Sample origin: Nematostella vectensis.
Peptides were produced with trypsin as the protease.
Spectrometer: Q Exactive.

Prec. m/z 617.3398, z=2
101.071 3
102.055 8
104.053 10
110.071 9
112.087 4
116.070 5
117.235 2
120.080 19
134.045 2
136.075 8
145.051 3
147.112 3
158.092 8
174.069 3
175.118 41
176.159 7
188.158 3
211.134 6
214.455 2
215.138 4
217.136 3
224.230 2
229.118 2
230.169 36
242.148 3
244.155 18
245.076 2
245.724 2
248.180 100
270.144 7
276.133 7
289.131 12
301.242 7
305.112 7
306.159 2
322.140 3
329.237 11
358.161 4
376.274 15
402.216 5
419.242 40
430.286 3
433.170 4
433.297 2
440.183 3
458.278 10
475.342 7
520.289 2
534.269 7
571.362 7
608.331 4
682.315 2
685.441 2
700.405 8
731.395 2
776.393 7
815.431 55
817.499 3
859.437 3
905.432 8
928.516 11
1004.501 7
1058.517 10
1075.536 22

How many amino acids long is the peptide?
Length: 8 residues.

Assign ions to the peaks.
102.055 imm E, 104.053 imm M, 112.087 imm R-NH3, 158.092 y1-NH3, 175.118 y1, 229.118 int(DL), 230.169 whole tag, 245.076 int(ED), 289.131 y2-NH3, 301.242 a1, 306.159 y2, 329.237 b1, 358.161 int(LED), 402.216 y3-NH3, 419.242 y3, 430.286 a2, 458.278 b2, 534.269 y4, 571.362 b3, 608.331 p-H2O++, 700.405 b4, 776.393 y6, 815.431 b5, 905.432 y7, 928.516 b6

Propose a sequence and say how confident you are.
(+229.16)-VELEDLMR (99%)

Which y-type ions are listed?
y1, y2, y3, y4, y6 and y7.

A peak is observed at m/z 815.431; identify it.
m/z 815.431: b5, the first 5 residues (VELED), charge 1+.

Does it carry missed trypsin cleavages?
No missed sites.